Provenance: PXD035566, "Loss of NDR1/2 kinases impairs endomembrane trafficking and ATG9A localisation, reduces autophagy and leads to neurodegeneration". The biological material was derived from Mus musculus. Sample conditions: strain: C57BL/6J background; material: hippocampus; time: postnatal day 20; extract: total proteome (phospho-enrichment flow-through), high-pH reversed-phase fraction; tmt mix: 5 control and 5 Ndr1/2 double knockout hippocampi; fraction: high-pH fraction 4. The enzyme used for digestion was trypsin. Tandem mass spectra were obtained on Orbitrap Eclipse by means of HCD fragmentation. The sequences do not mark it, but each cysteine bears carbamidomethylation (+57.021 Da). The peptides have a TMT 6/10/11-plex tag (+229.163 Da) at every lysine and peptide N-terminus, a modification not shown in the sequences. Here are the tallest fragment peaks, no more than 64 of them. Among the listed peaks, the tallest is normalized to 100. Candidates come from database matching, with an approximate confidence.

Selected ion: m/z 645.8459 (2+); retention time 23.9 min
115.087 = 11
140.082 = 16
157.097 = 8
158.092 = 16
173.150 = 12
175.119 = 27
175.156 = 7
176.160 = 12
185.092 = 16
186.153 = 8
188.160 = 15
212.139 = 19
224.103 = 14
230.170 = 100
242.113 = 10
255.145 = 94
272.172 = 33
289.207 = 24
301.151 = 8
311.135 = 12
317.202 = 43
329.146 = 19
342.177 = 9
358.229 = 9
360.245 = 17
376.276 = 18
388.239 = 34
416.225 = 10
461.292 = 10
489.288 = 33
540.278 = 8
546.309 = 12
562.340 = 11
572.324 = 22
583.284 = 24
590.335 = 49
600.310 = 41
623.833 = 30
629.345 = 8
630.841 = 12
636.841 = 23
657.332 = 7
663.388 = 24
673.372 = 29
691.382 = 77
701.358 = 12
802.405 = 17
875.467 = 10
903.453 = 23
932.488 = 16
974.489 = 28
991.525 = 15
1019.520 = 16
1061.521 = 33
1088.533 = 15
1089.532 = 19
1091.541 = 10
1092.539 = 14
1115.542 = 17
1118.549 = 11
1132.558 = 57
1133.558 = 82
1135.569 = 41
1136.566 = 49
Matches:
  SATTTPSGSPR (99%)
Error: -0.5 ppm | Bonds covered: 9 of 10 | Source protein: AP2-associated protein kinase 1 (Aak1, Q3UHJ0) | Protein positions: 668-678 | Species: Mus musculus
What each peak is:
ion	m/z
y1	175.119
y2	272.172
y4	416.225
y6	600.310
y7	701.358
y8	802.405
y9	903.453
y10	974.489
b1	317.202
b2	388.239
b3	489.288
b4	590.335
b5	691.382
b7	875.467
b8	932.488
b9	1019.520
y1-NH3	158.092
y2-NH3	255.145
y3-NH3	342.177
y6-NH3	583.284
b4-H2O	572.324
b5-H2O	673.372
a1	289.207
a2	360.245
a3	461.292
a4	562.340
a5	663.388
a9	991.525
precursor-H2O++	636.841
internal PS-CO	157.097
internal PS	185.092
internal PSG-H2O	224.103
internal PSG	242.113
internal PSGS	329.146
whole tag	230.170